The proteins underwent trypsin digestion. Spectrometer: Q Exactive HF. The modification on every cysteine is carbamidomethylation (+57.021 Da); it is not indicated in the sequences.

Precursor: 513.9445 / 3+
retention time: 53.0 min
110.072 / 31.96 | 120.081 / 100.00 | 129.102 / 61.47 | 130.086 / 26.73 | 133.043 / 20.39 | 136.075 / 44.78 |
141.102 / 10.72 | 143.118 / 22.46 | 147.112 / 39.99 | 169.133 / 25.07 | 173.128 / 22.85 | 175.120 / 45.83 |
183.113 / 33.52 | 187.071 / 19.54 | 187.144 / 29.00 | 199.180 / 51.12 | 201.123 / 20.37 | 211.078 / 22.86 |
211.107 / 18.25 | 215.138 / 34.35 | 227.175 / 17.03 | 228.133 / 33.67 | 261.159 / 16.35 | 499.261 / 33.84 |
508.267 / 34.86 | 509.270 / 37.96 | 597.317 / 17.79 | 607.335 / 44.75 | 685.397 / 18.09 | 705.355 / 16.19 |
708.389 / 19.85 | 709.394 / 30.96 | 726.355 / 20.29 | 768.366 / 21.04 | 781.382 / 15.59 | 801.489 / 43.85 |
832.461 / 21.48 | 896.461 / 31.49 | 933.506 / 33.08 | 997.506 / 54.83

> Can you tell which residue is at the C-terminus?
Residue: lysine (K).

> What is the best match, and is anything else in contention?
LNTTITGLEM(ox)FRK (confidence 0.99)

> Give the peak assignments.
imm. F 120.081
y1-H2O 129.102
y1-NH3 130.086
y1 147.112
b2-NH3 211.107
b2 228.133
y8²⁺ 499.261
parent-NH3³⁺ 508.267
y4 597.317
y12-NH3²⁺ 705.355
y5 726.355
y7-CH4SO 832.461
y7 896.461
y8-CH4SO 933.506
y8 997.506